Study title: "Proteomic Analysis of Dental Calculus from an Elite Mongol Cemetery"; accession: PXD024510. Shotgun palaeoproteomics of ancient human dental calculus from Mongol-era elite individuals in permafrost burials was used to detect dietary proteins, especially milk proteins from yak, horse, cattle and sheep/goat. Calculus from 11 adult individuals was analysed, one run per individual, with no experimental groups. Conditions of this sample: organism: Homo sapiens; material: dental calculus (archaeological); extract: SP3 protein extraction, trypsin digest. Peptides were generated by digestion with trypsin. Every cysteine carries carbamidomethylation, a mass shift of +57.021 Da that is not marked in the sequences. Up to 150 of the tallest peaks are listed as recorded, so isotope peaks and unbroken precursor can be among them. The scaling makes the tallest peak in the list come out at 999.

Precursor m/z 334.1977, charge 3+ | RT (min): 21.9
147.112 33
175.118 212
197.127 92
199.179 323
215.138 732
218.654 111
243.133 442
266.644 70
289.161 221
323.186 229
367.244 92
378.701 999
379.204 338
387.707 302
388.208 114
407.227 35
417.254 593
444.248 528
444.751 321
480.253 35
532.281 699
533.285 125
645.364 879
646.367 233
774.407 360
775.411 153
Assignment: IIELDKNR
P(correct): 99%
PTMs: none | Calculated monoisotopic mass: 999.5713 Da | Bond coverage: 7 of 7
Fragment assignments: y6-H2O++ 378.701 | y5+ 645.364 | int. IE-CO 215.138 | y4+ 532.281 | y3+ 417.254 | y7++ 444.248 | int. IE 243.133 | y6+ 774.407 | y6-H2O++ iso1 379.204 | a2+ 199.179 | y7++ iso1 444.751 | y6++ 387.707 | y5+ iso1 646.367 | y5++ 323.186 | y2+ 289.161 | y1+ 175.118 | y6+ iso1 775.411 | y4+ iso1 533.285 | y6++ iso1 388.208 | y4++ 266.644